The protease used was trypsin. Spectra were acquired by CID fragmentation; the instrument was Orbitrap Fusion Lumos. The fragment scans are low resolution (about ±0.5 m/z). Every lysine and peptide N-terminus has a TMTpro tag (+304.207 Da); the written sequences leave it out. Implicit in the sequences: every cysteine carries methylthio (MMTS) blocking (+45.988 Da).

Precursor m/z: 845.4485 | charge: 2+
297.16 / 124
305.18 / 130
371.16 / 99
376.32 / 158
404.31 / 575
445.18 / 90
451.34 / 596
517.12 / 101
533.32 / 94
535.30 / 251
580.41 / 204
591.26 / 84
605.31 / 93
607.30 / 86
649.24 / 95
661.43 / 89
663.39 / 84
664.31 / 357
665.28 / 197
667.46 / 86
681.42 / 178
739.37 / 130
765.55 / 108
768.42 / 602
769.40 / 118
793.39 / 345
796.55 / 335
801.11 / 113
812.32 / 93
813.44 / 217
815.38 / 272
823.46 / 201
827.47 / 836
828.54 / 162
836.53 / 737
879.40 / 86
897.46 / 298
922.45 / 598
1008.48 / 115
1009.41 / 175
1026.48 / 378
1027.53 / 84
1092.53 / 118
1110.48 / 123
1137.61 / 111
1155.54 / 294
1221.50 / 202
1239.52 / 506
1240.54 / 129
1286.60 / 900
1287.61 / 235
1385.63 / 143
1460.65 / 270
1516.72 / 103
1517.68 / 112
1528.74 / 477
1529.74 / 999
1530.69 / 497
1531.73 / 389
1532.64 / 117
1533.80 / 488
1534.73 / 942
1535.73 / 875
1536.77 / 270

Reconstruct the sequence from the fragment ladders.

The 2+ precursor at m/z 845.4485 corresponds to a neutral mass of 1688.882 Da.

From a start of water plus a proton (19.018), the y ions read from the C-terminal end:
y1 451.34: +432.32 = K(+304.21)
y2 580.41: +129.07 = E
y3 681.42: +101.01 = T
y4 768.42: +87.00 = S
y5 897.46: +129.04 = E
y6 1026.48: +129.02 = E
y7 1155.54: +129.06 = E
y8 1286.60: +131.06 = M
Going from the last y ion to the whole peptide (MH+): 403.29 = V with the terminal +304.21

Here is the b series, read from the N-terminus and starting from a proton (1.007):
b1 404.31: +403.30 = V with the terminal +304.21
b2 535.30: +130.99 = M
b3 664.31: +129.01 = E
b4 793.39: +129.08 = E
b5 922.45: +129.06 = E
b6 1009.41: +86.96 = S
b7 1110.48: +101.07 = T
b8 1239.52: +129.04 = E
Difference between MH+ less water and the last b ion: 432.36 = K(+304.21)

Match: VMEEESTEK, calculated mass 1688.879 Da.

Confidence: 99%
Fragment ions:
m/z 1286.60: y8
m/z 836.53: precursor-18^2
m/z 768.42: y4
m/z 922.45: b5
m/z 451.34: y1
m/z 404.31: b1
m/z 1239.52: b8
m/z 1026.48: y6
m/z 664.31: b3
m/z 793.39: b4
m/z 897.46: y5
m/z 1155.54: y7
m/z 535.30: b2
m/z 1287.61: y8+i
m/z 580.41: y2
m/z 1221.50: b8-18
m/z 665.28: b3+i
m/z 681.42: y3
m/z 1009.41: b6
m/z 376.32: a1
m/z 1240.54: b8+i
m/z 1110.48: b7
m/z 1092.53: b7-18
m/z 769.40: y4+i
m/z 1008.48: y6-18
m/z 663.39: y3-18
m/z 1027.53: y6+i